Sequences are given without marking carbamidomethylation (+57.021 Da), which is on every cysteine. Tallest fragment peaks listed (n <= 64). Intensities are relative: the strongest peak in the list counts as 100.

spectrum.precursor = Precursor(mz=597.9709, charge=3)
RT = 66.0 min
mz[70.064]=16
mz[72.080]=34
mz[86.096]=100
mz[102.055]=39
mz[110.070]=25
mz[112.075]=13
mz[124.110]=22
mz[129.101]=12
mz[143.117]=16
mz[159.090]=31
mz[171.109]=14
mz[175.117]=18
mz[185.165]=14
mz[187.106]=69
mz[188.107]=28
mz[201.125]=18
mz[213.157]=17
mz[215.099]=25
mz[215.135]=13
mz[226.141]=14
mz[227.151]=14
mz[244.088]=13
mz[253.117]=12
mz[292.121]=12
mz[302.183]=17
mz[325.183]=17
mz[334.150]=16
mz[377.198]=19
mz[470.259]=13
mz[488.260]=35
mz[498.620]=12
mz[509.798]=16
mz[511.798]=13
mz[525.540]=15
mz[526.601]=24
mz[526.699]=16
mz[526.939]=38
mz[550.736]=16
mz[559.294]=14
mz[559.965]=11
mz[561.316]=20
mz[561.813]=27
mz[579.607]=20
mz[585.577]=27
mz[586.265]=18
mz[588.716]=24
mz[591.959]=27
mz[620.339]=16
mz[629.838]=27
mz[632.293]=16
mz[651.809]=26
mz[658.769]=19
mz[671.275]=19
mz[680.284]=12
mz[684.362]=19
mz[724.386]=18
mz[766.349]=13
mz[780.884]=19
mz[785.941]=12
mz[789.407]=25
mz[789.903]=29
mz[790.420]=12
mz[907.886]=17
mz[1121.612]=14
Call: DVDGFHPLNIGHLAMR
How sure: probable
Lower-ranked matches: none
Modified residues: none; Monoisotopic mass: 1790.8886 Da; Matched intensity: 49%; Bonds covered: 8 of 15; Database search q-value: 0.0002; Source protein: Bifunctional protein FolD (L484_006559, W9RX84); Position in protein: 194-209; Residues whose order the peaks leave open: D1-V2, G4-F5, P7-I10, G11-H12, A14-M15
Fragment matches: 175.117 y1, 377.198 y3, 684.362 y6, 1121.612 y10, 561.316 y10(2+), 629.838 y11(2+), 488.260 y13(3+), 789.407 y14(2+), 526.601 y14(3+), 215.099 b2, 671.275 b6, 651.809 b12(2+), 780.884 y14-NH3(2+), 187.106 a2, 591.959 precursor-H2O(3+), 325.183 int. PLN, 70.064 P immonium, 72.080 V immonium, 86.096 L/I immonium, 110.070 H immonium, 526.939 y14(3+) isotope, 561.813 y10(2+) isotope, 789.903 y14(2+) isotope

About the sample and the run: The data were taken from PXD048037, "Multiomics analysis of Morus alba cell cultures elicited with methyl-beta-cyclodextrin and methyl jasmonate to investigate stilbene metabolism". The sample material stems from Morus alba. Conditions of this sample: material: suspension culture cells; extract: total protein, phenol extraction, tryptic digest. Enzyme: trypsin. Recorded with CID fragmentation (instrument: 6550 iFunnel Q-TOF LC/MS).